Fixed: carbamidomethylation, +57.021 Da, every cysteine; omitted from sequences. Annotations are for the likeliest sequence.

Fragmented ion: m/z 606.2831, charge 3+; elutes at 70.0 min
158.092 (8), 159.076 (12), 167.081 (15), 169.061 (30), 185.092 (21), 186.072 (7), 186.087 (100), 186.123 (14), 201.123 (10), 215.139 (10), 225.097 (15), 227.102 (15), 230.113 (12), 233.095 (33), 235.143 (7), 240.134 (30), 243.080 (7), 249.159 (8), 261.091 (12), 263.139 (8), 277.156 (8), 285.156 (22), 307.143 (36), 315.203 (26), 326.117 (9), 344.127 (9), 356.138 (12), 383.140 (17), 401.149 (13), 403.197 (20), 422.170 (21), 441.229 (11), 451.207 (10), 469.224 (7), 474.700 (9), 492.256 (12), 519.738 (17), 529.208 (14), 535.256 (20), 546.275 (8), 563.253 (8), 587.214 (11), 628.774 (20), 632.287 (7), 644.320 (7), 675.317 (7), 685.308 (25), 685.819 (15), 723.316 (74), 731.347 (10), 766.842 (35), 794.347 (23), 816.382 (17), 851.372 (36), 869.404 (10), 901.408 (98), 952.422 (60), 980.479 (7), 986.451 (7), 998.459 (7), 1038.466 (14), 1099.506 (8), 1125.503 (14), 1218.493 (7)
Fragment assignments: [(315.203, "y3"), (546.275, "y5"), (675.317, "y6"), (901.408, "y8"), (451.207, "y8++"), (1038.466, "y9"), (519.738, "y9++"), (1125.503, "y10"), (563.253, "y10++"), (628.774, "y11++"), (766.842, "y13++"), (816.382, "y14++"), (186.087, "b2"), (285.156, "b3"), (201.123, "y2-NH3"), (169.061, "b2-NH3"), (158.092, "a2"), (356.138, "int MSH"), (469.224, "int LMSH"), (587.214, "int PEEAC")]
Matches: {"ANVYLMSHPEEACPAK": "99%"}
Mods: only the fixed ones
Elemental formula: C78H121N21O25S2
Theoretical neutral mass: 1815.8284 Da
Explained intensity: 39%
Bond coverage: 9 of 15
Taxon: Aquifex aeolicus
Likely also present: EMTGAGMLDCK (2+), giving b2 261.091, y2 307.143, y3 422.170, y4 535.256, y6 723.316, y8 851.372, y9 952.422

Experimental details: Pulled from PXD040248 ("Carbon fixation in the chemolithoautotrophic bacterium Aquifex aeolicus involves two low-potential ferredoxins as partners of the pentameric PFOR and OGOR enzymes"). The sample was obtained from Aquifex aeolicus. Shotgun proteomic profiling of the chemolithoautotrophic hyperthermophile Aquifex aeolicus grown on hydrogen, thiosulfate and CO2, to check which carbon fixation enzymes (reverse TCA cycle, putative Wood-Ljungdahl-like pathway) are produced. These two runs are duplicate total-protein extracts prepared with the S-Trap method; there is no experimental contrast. Recorded for this sample: strain: VF5; material: cells; medium: SME mineral medium with thiosulfate under H2/CO2; time: late exponential phase; extract: total protein extract (5% SDS), S-Trap digestion. The enzyme used for digestion was trypsin. Instrument and fragmentation method: Q Exactive, HCD.